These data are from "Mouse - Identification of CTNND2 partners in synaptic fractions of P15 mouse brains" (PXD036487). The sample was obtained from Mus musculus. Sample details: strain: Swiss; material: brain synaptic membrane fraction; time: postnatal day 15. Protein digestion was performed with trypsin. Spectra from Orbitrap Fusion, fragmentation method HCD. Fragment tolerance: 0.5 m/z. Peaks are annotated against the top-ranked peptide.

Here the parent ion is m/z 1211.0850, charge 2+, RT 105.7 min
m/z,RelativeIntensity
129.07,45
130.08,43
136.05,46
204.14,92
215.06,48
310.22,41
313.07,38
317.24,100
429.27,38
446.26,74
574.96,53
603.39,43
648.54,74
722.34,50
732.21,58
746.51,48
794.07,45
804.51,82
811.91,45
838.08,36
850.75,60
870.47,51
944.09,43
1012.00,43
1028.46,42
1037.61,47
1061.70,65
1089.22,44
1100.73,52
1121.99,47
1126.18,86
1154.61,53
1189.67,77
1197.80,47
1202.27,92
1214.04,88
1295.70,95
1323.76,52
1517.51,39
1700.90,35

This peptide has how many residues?
It contains 20 residues.

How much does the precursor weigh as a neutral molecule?
Neutral mass: 2420.155 Da; formula: (m/z − 1.00728) × 2.

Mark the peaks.
204.14 = y(2) +GK, 317.24 = y(3) +L, 446.26 = y(4) +E, 722.34 = y(6) +FE, 1154.61 = y(19)++, 215.06 = b(2) +(ac)-AT, 429.27 = b(4) +IT, 1037.61 = b(9), 1295.70 = b(11) +EE, 648.54 = b(11)++, 794.07 = b(13)++ +YQ, 129.07 = y(1)-H2O, 310.22 = b(3)-H2O, 1202.27 = precursor-H2O++, 136.05 = immonium Y

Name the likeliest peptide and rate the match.
(ac)-ATITCTRFTEEYQLFEELGK
Chance of being right: 99%